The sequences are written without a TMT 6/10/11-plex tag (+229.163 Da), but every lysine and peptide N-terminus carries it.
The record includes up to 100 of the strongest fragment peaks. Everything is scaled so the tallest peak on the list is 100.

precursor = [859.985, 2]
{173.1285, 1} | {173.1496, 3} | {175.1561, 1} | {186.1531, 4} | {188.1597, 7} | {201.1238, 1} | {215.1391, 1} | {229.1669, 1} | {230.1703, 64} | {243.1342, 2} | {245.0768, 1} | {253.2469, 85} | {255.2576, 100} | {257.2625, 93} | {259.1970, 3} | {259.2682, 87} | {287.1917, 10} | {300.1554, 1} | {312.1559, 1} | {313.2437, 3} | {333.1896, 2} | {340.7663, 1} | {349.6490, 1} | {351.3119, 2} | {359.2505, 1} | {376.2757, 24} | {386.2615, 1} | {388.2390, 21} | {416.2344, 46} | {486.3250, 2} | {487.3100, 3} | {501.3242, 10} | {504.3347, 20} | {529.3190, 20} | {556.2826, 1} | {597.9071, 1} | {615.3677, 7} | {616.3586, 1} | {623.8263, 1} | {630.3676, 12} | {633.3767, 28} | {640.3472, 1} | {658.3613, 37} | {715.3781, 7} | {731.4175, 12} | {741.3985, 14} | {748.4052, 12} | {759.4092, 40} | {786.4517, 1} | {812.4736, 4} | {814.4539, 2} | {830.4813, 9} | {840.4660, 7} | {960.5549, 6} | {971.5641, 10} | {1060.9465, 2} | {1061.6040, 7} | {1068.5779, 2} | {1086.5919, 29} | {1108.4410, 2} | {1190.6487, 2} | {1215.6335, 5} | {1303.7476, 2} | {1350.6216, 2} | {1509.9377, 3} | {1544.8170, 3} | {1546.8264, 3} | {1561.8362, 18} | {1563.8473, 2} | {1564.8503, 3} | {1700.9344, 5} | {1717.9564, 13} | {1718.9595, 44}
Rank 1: GELETVLDEQK
Match confidence: very high
Also possible: none close
Mods: only the fixed ones | Molecular formula: C69[13C]8H129N15[15N]2O26 | Theoretical neutral mass: 1717.9504 Da | Share of listed intensity explained: 51% | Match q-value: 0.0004 | Protein's organism: Pisum sativum | Observed mass: 1717.955 Da
Annotation:
376.2757  y1
504.3347  y2
633.3767  y3
748.4052  y4
960.5549  y6
1061.6040  y7
1190.6487  y8
287.1917  b1
416.2344  b2
529.3190  b3
658.3613  b4
759.4092  b5
971.5641  b7
1086.5919  b8
1215.6335  b9
359.2505  y1-NH3
486.3250  y2-H2O
487.3100  y2-NH3
615.3677  y3-H2O
640.3472  b4-H2O
741.3985  b5-H2O
840.4660  b6-H2O
1068.5779  b8-H2O
259.1970  a1
388.2390  a2
501.3242  a3
630.3676  a4
731.4175  a5
1718.9595  precursor
230.1703  tag ion

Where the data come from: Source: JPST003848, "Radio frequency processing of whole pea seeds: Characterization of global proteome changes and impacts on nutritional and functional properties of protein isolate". Species: Lathyrus oleraceus subsp. oleraceus. Protein cleavage by trypsin. Instrument of acquisition: Q Exactive.